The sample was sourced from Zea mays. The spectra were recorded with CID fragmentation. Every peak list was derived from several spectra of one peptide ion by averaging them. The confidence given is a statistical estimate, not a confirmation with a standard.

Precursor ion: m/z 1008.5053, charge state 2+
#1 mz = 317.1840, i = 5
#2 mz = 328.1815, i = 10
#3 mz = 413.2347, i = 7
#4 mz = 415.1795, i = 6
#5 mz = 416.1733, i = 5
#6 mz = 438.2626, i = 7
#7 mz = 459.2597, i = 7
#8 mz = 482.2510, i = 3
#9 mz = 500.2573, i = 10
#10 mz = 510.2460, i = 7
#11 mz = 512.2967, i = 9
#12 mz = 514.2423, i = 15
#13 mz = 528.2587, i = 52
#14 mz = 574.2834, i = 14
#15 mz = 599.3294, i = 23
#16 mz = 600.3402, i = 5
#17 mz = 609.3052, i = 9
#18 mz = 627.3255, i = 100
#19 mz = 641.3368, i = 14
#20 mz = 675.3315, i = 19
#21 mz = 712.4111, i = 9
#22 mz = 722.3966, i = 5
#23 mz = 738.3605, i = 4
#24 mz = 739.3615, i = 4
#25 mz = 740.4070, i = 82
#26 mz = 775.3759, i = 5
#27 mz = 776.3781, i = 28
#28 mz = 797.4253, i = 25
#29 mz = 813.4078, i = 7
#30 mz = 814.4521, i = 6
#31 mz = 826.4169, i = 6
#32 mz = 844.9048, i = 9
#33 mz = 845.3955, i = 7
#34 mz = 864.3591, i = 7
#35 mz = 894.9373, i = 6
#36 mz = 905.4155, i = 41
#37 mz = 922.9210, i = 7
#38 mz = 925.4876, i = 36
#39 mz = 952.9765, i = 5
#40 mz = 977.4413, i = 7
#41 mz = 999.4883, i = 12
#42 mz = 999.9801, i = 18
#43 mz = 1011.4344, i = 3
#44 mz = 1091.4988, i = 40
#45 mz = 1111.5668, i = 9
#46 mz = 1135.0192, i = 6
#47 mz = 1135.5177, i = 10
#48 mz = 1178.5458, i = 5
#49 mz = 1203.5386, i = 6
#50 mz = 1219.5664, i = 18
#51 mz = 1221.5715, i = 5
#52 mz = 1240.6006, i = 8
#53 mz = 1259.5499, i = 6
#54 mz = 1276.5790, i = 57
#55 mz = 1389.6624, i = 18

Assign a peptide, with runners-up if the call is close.
#1 LDVAEVIGQWETTDAAAAR 99%

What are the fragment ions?
317.1840	y3 +AAR
459.2597	y5 +AA
574.2834	y6 +D
675.3315	y7 +T
776.3781	y8 +T
905.4155	y9 +E
1091.4988	y10 +W
1219.5664	y11 +Q
1276.5790	y12 +G
1389.6624	y13 +I
844.9048	y16^2 +AEV
328.1815	b3 +LDV
528.2587	b5 +AE
627.3255	b6 +V
740.4070	b7 +I
797.4253	b8 +G
925.4876	b9 +Q
1111.5668	b10 +W
1240.6006	b11 +E
1259.5499	y12-NH3
510.2460	b5-H2O
609.3052	b6-H2O
722.3966	b7-H2O
500.2573	a5
599.3294	a6
712.4111	a7
999.4883	p-H2O^2
999.9801	p-NH3^2
413.2347	AEVI internal
415.1795	DVAE internal
600.3402	a6+i
845.3955	y16^2+i

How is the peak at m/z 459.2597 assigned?
You are looking at y5 at m/z 459.2597, which corresponds to the last 5 residues (AAAAR), charge 1+.

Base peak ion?
The peak at m/z 627.3255 is the ion b6, which here means the first 6 residues (LDVAEV), charge 1+.

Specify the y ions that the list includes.
y3, y5, y6, y7, y8, y9, y10, y11, y12, y13 and y16.